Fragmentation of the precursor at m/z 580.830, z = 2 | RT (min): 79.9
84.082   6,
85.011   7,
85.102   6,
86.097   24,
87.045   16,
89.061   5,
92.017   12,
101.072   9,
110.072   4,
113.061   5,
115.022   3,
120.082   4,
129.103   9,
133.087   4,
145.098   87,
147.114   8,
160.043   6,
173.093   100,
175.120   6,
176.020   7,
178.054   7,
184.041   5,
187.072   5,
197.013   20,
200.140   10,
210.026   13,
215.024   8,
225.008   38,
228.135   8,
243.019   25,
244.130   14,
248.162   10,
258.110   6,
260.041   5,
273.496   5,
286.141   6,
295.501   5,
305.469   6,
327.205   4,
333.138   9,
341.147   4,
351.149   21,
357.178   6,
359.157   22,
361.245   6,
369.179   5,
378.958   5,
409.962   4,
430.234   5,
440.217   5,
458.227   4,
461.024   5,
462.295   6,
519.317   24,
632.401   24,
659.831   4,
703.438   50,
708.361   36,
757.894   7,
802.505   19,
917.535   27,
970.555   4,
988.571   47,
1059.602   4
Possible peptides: {"TAADVALGTLTK": "99%"}
Modified residues: none
Share of listed intensity explained: 61%
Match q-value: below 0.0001
Precursor neutral mass: 1159.645 Da
Residues whose order the peaks leave open: none
Fragment assignments:
84.08 → immonium K-NH3
86.10 → immonium L/I
129.10 → y1-H2O
145.10 → a2
147.11 → y1
173.09 → b2
187.07 → int(AD)
244.13 → b3
248.16 → y2
258.11 → int(AAD)
286.14 → int(ADV)
341.15 → b4-H2O
357.18 → int(AADV)
359.16 → b4
361.25 → y3
430.23 → a5
440.22 → b5-H2O
458.23 → b5
462.30 → y4
519.32 → y5
632.40 → y6
703.44 → y7
802.51 → y8
917.54 → y9
970.56 → y10-H2O
988.57 → y10
1059.60 → y11

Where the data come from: The enzyme used for digestion was trypsin. The instrument used was Q Exactive.